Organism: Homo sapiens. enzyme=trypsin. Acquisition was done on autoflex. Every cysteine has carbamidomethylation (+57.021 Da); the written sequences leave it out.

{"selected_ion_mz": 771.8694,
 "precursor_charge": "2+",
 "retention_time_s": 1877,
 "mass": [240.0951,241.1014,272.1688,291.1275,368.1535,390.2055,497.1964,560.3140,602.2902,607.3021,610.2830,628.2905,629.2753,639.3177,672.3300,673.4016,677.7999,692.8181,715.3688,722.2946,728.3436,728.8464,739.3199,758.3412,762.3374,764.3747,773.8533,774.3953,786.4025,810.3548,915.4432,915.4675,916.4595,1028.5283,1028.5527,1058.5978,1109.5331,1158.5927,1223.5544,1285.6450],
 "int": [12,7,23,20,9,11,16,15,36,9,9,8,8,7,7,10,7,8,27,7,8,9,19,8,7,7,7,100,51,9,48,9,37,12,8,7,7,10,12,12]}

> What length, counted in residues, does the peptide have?
13 residues in total.

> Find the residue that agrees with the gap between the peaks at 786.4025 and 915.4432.
The peaks are 129.0407 apart, matching glutamate (E) with residue mass 129.0426.

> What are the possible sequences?
EQQELEALSQDPR - 0.99

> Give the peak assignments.
- b2-H2O, 240.10
- y2, 272.17
- b3-H2O, 368.15
- b4-H2O, 497.20
- y5, 602.29
- b5-H2O, 610.28
- b5, 628.29
- y6, 715.37
- b6-H2O, 739.32
- y7, 786.40
- b7-H2O, 810.35
- y8, 915.44
- y9, 1028.53
- y11, 1285.65